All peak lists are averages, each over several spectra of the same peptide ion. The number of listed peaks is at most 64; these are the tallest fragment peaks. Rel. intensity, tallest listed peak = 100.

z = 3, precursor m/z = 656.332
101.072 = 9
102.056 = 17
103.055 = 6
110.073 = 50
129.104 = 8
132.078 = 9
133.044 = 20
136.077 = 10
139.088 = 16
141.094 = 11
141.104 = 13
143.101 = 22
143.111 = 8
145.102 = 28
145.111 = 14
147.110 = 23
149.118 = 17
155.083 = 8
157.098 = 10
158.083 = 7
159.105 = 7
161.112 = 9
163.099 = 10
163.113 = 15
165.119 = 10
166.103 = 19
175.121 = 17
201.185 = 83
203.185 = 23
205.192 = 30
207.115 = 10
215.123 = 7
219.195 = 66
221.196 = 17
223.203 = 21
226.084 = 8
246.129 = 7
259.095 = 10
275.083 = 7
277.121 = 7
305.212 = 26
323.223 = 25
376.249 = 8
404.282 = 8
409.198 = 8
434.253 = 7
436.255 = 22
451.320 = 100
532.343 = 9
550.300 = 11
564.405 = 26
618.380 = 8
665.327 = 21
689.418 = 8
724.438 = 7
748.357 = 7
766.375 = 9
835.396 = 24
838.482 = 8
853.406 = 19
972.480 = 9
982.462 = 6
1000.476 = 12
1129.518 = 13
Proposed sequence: (+304.21)-MNDTSFENC(+57.02)IK(+304.21) - 0.99
Elemental formula: C69[13C]14H135N21[15N]2O27S2
Share of listed intensity explained: 33%
Protein: Anaerobic glycerol-3-phosphate dehydrogenase subunit C (glpC, P0A996)
Location: 1-11
Protein's organism: Escherichia coli
Residues whose order the peaks leave open: none
Peak identities: y1 at 451.32, intact tag at 305.21, y2 at 564.41, b5-18 at 835.40, b1 at 436.26, b3 at 665.33, imm(C(cam)) at 133.04, b5 at 853.41, imm(E) at 102.06, b7 at 1129.52, b6 at 1000.48, b2 at 550.30, b4 at 766.38, a6 at 972.48, y4 at 838.48, y3 at 724.44, b4-18 at 748.36, b6-18 at 982.46

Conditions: Origin (species): Escherichia coli. Tandem mass spectra were obtained by HCD.